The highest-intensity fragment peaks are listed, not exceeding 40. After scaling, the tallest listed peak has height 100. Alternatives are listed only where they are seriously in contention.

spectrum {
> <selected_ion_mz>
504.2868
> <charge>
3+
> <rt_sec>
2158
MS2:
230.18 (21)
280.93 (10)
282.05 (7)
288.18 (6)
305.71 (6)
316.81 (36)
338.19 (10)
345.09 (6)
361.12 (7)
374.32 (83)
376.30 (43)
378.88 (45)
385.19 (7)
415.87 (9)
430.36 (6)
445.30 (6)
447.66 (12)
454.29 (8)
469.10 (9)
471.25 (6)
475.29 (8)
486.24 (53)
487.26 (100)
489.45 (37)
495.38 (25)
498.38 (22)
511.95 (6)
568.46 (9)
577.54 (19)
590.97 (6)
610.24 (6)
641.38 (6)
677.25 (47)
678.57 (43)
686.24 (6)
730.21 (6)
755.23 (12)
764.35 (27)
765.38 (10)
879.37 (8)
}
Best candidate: (+229.16)-RMDDFQLK(+229.16)
Match confidence: 0.98
Molecular formula: C61[13C]8H113N15[15N]2O18S; Explained intensity: 36%; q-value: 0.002; Precursor neutral mass: 1509.839 Da; Residues whose order the peaks leave open: R1-D3
Ion assignments: b3^2 316.81, b4^2 374.32, y1 376.30, b5^2 447.66, y2-H2O 471.25, y2 489.45, b6^2 511.95, b7^2 568.46, b4-NH3 730.21, y4 764.35, y4+i 765.38, y5 879.37

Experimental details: The sample was prepared from Homo sapiens. Sample details: material: cells (streptavidin-enriched proximity-labeled proteins); genotype: doxycycline-inducible AT1R-APEX overexpression; extract: biotin-streptavidin enrichment; method: TMT multiplexed labeling, Orbitrap. The digest was prepared with trypsin. These are CID spectra. Fragment tolerance: 0.5 m/z.